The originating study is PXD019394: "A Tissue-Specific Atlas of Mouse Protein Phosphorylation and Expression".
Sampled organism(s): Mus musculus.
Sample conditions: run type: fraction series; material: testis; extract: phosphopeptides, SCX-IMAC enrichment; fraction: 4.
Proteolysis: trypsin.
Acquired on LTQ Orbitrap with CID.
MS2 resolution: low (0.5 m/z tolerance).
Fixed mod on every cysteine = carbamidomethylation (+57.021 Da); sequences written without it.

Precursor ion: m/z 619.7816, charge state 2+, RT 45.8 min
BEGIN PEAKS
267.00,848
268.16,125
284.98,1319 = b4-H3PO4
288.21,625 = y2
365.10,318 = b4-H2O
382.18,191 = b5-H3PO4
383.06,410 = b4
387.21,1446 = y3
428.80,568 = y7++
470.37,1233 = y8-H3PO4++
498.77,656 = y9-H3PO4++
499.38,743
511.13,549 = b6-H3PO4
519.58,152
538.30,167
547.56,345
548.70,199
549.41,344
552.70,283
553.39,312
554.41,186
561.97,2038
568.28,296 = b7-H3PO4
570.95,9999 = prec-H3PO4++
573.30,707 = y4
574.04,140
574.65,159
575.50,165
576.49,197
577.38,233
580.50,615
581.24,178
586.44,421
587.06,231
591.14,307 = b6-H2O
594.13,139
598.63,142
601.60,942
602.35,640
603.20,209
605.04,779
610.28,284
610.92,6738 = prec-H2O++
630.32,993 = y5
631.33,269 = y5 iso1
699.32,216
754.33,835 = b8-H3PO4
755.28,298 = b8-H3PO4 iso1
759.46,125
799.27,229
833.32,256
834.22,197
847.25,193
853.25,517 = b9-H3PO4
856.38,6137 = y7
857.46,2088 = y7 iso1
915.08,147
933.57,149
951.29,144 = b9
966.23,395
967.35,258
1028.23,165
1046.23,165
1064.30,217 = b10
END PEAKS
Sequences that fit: {"GSGT[Phospho]PEGWVLR": "very strong"}
Monoisotopic mass: 1237.5493 Da | Explained intensity: 73% | Backbone bonds with an ion: 6 of 10 | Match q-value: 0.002